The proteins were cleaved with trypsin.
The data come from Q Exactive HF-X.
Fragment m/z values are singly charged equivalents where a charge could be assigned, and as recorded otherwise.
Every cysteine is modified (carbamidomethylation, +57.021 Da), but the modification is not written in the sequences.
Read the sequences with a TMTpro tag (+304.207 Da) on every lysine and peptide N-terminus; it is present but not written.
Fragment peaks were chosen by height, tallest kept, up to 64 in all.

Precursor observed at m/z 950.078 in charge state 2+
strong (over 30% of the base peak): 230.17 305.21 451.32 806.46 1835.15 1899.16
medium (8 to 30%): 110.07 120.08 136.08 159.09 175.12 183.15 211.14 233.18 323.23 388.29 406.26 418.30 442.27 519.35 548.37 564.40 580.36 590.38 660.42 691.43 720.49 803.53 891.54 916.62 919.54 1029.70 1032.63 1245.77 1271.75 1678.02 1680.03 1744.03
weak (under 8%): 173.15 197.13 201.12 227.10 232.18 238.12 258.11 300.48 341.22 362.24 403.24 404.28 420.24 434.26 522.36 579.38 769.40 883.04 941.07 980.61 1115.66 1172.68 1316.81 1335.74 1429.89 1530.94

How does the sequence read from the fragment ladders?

The neutral mass of the precursor (m/z 950.078, 2+) is 1898.141 Da.

Start at 19.018 (water plus a proton) and follow the y series from the C-terminus:
y1 451.32: +432.30 = K(+304.21)
y2 564.40: +113.08 = L/I
y(n) 720.49: +156.09 = tentatively R, or G + V, order unknown
y(n) 980.61: +260.12 = tentatively L/I + M(+15.99), or P + Y, order unknown
Beyond the last y ion, up to the whole peptide (MH+): 918.54 = a stretch that the mass alone does not identify

b series read N-terminus first; origin at a proton (1.007):
b1 406.26: +405.25 = T with the terminal +304.21
b2 519.35: +113.09 = L/I
b3 590.38: +71.03 = A
b4 691.43: +101.05 = T
b5 806.46: +115.03 = D
b6 919.54: +113.08 = L/I
b7 1032.63: +113.09 = L/I
b(n) 1335.74: +303.11 = a stretch that the mass alone does not identify
Step from the last b ion to MH+ less water: 545.40 = tentatively K(+304.21) + L/I, order unknown

Given the precursor mass, the b ion at 1032.63 and the y ion at 720.49 break bonds that are 147.04 apart: M(+15.99)

These singly charged ions give only part of the sequence: TLATDLLM(+15.99)[gap 156.09]LK. Read L as L or I.

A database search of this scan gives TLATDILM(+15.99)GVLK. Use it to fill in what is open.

GV accounts for the 156.09 gap (calc. 156.090).
The whole peptide comes to 1898.141 Da, against 1898.141 measured.

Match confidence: 99%
What each peak is: 451.32 y1+ +K | 564.40 y2+ +L | 720.49 y4+ +GV | 980.61 y6+ +LM(+15.99) | 406.26 b1+ +T | 519.35 b2+ +L | 590.38 b3+ +A | 691.43 b4+ +T | 806.46 b5+ +D | 919.54 b6+ +I | 1032.63 b7+ +L | 1335.74 b10+ +M(+15.99)GV | 803.53 y5-CH4SO+ | 916.62 y6-CH4SO+ | 1029.70 y7-CH4SO+ | 1245.77 y9-CH4SO+ | 1316.81 y10-CH4SO+ | 1429.89 y11-CH4SO+ | 1115.66 b8-CH4SO+ | 1172.68 b9-CH4SO+ | 1271.75 b10-CH4SO+ | 891.54 a6+ | 941.07 precursor-H2O++ | 1899.16 precursor+ | 305.21 whole tag